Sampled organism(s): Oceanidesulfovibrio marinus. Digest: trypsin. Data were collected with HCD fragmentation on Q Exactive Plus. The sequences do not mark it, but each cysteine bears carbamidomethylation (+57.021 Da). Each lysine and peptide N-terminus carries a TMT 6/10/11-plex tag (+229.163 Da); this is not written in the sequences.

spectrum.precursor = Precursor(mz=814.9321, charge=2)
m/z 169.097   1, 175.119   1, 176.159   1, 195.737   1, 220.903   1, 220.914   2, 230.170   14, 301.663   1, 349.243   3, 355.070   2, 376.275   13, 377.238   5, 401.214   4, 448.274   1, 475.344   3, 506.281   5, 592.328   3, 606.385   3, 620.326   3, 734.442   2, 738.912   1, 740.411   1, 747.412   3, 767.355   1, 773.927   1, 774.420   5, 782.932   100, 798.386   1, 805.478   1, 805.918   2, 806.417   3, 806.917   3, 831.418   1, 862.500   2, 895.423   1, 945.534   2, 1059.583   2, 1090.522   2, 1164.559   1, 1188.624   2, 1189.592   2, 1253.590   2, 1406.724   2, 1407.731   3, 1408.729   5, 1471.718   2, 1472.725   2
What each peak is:
mz,ion
376.275,y1
475.344,y2
606.385,y3
734.442,y4
805.478,y5
862.500,y6
377.238,b1
506.281,b2
620.326,b3
767.355,b4
895.423,b6
1253.590,b9
945.534,y7-64
1059.583,y8-64
1188.624,y9-64
831.418,b6-64
1090.522,b8-64
1189.592,b9-64
349.243,a1
592.328,a3
782.932,p-64^2+
805.918,p-18^2+
806.417,p-17^2+
230.170,tag ion
806.917,p-17^2+ isotope
Peptide call: FENM(+15.99)GAQMVK
P(correct): 99%
Modifications: oxidation on M4
Molecular formula: C65[13C]8H119N15[15N]2O20S2
Calculated monoisotopic mass: 1627.8468 Da
Bonds covered: 9 of 9
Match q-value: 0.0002
Neutral mass: 1627.850 Da